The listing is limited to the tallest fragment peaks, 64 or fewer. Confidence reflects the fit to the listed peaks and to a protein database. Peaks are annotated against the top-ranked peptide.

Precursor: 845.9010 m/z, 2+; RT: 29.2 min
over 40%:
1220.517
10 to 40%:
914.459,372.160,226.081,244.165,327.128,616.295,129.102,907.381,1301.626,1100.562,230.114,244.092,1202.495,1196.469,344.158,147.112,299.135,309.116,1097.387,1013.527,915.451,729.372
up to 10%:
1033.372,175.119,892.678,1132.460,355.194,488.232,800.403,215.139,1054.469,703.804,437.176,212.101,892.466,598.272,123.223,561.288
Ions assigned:
- 914.459: y8
- 372.160: b3-H2O
- 244.165: y2
- 616.295: y5
- 129.102: y1-H2O
- 1301.626: y12
- 1100.562: y10
- 147.112: y1
- 1013.527: y9
- 729.372: y6
- 355.194: y3-H2O
- 488.232: y4
- 800.403: y7
- 215.139: a2
- 598.272: y5-H2O
Leading candidate: ELM[+15.9949]SNSVNAIQDEPK (firm, 99%)
Chemical formula: C69H115N19O28S; Precursor mass error: -0.3 ppm; Explained intensity: 37%; Cleavages seen: 10 of 14; Observed mass: 1689.787 Da

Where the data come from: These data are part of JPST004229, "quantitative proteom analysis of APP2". The material is from Arabidopsis thaliana. Cleaved with trypsin. Instrument used: Orbitrap Exploris 480. Fragmentation used: HCD.